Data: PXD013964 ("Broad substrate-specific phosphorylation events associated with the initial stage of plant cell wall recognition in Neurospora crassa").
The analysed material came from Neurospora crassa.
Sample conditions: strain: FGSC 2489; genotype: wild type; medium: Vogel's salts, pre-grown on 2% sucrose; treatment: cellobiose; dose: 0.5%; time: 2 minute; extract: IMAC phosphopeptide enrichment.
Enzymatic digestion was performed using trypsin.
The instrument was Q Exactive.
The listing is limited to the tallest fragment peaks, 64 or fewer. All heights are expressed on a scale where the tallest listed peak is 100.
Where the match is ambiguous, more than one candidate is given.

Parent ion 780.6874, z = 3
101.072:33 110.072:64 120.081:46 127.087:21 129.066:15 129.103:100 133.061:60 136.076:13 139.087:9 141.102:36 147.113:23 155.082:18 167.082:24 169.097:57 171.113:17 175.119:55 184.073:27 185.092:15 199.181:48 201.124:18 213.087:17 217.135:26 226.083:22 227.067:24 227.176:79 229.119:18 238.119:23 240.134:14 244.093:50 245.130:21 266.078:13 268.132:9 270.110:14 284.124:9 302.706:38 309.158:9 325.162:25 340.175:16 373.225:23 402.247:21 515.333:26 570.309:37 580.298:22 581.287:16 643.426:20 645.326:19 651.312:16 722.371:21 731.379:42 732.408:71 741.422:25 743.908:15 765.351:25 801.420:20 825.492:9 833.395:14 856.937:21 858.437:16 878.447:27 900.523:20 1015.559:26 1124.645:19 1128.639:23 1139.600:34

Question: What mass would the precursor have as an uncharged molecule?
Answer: In daltons, 2339.040, from (m/z − 1.00728) × 3.

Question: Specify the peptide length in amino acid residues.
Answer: Peptide length = 19 residues.

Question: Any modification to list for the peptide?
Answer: Yes. What should be reported: phosphorylation on T8.

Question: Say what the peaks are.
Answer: 175.119 y1 | 402.247 y3 | 515.333 y4 | 643.426 y5 | 900.523 y7 | 1015.559 y8 | 1128.639 y9 | 244.093 b2 | 743.908 y12-H3PO4^2 | 801.420 y13-H3PO4^2 | 226.083 b2-H2O | 227.067 b2-NH3 | 270.110 internal-GPD | 101.072 Imm-Q | 120.081 Imm-F

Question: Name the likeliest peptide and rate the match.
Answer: DQGPDQDT[Phospho]FQLDQEKLNLR
Confidence: 0.99

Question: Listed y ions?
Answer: y1, y3, y4, y5, y7, y8 and y9.